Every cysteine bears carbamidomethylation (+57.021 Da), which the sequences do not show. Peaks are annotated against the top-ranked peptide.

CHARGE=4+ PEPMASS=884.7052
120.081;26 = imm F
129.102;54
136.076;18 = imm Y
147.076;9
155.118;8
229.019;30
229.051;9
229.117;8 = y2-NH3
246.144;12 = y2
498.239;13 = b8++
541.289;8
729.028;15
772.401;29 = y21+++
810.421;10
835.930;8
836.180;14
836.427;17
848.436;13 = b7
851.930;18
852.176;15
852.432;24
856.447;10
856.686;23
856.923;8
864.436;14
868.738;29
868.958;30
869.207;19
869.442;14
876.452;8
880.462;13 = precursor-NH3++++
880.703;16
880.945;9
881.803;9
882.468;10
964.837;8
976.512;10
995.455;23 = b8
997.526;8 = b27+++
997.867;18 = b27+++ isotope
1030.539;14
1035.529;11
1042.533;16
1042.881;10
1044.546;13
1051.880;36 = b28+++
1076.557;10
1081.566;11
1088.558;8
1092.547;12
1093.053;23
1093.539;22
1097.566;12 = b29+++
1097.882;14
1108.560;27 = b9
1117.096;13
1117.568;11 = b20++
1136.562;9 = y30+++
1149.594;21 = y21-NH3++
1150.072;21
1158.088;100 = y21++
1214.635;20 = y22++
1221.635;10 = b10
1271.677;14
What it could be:
  KLAMQEFM[Oxidation]ILPVGAANFREAMRIGAEVYHNL: 55%
  KLAM[Oxidation]QEFMILPVGAANFREAMRIGAEVYHNL: 35%
Positional isomers that this scan does not fully resolve.
Measured neutral mass: 3534.792 Da

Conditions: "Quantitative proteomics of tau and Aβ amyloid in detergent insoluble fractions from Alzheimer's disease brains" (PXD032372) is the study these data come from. The sample was prepared from Homo sapiens. Experimental condition: material: frontal cortex; clinical group: Alzheimer's disease. Proteins were cut into peptides with Lys-N. Acquisition details: instrument Orbitrap Eclipse, fragmentation HCD.